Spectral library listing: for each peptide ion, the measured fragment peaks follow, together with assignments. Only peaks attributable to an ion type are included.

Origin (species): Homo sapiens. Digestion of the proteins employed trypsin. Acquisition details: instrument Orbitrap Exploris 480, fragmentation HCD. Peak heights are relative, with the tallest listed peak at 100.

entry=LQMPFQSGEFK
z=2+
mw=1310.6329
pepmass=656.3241
#  mz  Relative intensity  Annotation
1  120.081  28  immonium F
2  129.102  30  y1-H2O
3  130.086  4  y1-NH3
4  147.113  11  y1
5  214.156  5  a2
6  217.134  7  internal PF-CO
7  225.123  26  b2-NH3
8  242.150  100  b2
9  245.130  6  internal PF
10  276.170  5  y2-H2O
11  294.181  10  y2
12  373.188  15  b3
13  405.210  3  y3-H2O
14  460.220  4  internal PFQS
15  470.229  12  y8²⁺
16  480.246  11  y4
17  567.276  18  y5
18  646.282  11  internal PFQSGE
19  678.312  6  y6-NH3
20  695.335  13  y6
21  842.404  15  y7
22  921.446  5  y8-H2O
23  922.434  4  y8-NH3
24  939.455  72  y8
25  1070.496  31  y9
END
Conf.: very strong, 99%